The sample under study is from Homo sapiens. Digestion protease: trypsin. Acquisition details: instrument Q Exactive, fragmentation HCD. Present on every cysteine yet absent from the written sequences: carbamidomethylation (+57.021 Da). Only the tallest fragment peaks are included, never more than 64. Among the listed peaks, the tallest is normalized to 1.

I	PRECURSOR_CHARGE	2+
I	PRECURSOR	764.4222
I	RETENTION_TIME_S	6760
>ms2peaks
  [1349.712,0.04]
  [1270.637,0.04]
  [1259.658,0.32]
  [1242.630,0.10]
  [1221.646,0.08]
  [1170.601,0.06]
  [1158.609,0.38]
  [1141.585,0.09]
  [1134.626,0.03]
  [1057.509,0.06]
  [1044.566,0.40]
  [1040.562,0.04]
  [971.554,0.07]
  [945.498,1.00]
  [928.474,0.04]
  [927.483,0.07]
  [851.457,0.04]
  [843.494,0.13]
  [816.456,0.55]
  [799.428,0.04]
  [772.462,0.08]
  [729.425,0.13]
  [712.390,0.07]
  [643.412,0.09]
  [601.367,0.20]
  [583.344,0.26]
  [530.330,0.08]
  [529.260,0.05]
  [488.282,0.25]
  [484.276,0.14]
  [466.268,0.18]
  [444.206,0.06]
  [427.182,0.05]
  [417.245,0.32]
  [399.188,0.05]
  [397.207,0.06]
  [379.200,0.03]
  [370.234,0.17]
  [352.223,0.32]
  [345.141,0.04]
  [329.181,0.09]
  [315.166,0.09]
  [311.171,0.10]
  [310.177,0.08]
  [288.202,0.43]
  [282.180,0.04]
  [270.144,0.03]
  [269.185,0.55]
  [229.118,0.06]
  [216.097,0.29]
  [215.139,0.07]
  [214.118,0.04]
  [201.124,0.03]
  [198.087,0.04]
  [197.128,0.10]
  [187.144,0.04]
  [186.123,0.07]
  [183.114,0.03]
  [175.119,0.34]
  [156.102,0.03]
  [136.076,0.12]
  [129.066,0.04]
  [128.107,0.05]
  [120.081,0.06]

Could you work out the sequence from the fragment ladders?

Precursor m/z = 764.4222, charge = 2+, neutral mass = 1526.830 Da.

We read the y series from the C-terminus, starting from water plus a proton (19.018):
y1 175.119: +156.101 = R
y2 288.202: +113.083 = L/I
y3 417.245: +129.043 = E
y4 488.282: +71.037 = A
y5 601.367: +113.085 = L/I
y6 729.425: +128.058 = Q
y7 816.456: +87.031 = S
y8 945.498: +129.042 = E
y9 1044.566: +99.068 = V
y10 1158.609: +114.043 = N
y11 1259.658: +101.049 = T
From the last y ion up to MH+: 268.18 = residues not identified by this step

Reading the b ions from the N-terminus, with a proton (1.007) as the start:
b1 156.102: +155.095 = L/I with the terminal +42.01
b2 269.185: +113.083 = L/I
b3 370.234: +101.049 = T
b4 484.276: +114.042 = N
b5 583.344: +99.068 = V
b6 712.390: +129.046 = E
b8 927.483: +215.093 = a gap, perhaps N + T, or Q + S
b9 1040.562: +113.079 = L/I

The sequence assigned to this spectrum is (ac)-LITNVESQLAEIR, and its computed mass is 1526.830 Da. Caveat: nothing in these steps tells L from I.

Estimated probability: 90%
Assigned peaks: 128.107 [a1]; 156.102 [b1]; 175.119 [y1]; 186.123 [int NV-CO]; 187.144 [int IT-CO]; 197.128 [int IT-H2O]; 198.087 [int TN-H2O]; 201.124 [int VE-CO]; 214.118 [int NV]; 215.139 [int IT]; 216.097 [int TN]; 229.118 [int VE]; 269.185 [b2]; 288.202 [y2]; 311.171 [int ITN-H2O]; 315.166 [int TNV]; 329.181 [int ITN]; 345.141 [int ESQ]; 352.223 [b3-H2O]; 370.234 [b3]; 417.245 [y3]; 444.206 [int TNVE]; 466.268 [b4-H2O]; 484.276 [b4]; 488.282 [y4]; 583.344 [b5]; 601.367 [y5]; 712.390 [b6]; 729.425 [y6]; 816.456 [y7]; 927.483 [b8]; 928.474 [y8-NH3]; 945.498 [y8]; 1040.562 [b9]; 1044.566 [y9]; 1141.585 [y10-NH3]; 1158.609 [y10]; 1242.630 [y11-NH3]; 1259.658 [y11]